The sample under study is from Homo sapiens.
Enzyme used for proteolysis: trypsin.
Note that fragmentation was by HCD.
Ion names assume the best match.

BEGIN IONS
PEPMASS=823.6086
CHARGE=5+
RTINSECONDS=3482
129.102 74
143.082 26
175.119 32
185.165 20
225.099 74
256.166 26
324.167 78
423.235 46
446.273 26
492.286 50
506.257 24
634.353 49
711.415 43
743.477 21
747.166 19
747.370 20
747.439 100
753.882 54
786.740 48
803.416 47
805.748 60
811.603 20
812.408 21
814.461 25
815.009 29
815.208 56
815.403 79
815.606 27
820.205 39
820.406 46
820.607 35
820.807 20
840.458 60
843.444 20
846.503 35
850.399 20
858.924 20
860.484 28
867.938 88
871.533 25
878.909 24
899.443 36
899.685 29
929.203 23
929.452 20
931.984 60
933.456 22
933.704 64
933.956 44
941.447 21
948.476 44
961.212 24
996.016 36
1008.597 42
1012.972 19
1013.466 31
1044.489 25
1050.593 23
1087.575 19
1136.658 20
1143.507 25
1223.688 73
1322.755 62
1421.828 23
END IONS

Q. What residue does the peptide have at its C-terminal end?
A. R (arginine).

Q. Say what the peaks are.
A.
- b1, 143.08
- y1, 175.12
- b2, 256.17
- y8++, 492.29
- y4, 506.26
- y5, 634.35
- y6, 747.44
- y13++, 753.88
- y21+++, 786.74
- y14++, 803.42
- y22+++, 805.75
- b6, 812.41
- p-NH3^5, 820.21
- p-NH3^5 isotope, 820.41
- p-NH3^5 2nd isotope, 820.61
- p-NH3^5 3rd isotope, 820.81
- y23+++, 843.44
- y7, 846.50
- b14++, 850.40
- y15-H2O++, 858.92
- y15++, 867.94
- b15++, 878.91
- y16++, 931.98
- b7, 941.45
- y26+++, 948.48
- y17++, 996.02
- b18++, 1012.97
- b18++ isotope, 1013.47
- b28+++, 1044.49
- b9, 1143.51

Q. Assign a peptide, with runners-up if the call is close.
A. [Carbamyl]-VLQHYQESDKGEELGPGNVQKEVSSSFDHVIKETTR
Probability correct: 99%
Could also be: -

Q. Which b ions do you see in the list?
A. b1, b2, b6, b7, b9, b14, b15, b18 and b28.

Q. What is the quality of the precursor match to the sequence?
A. From the calculated m/z, 823.6081, an error of +0.7 ppm follows.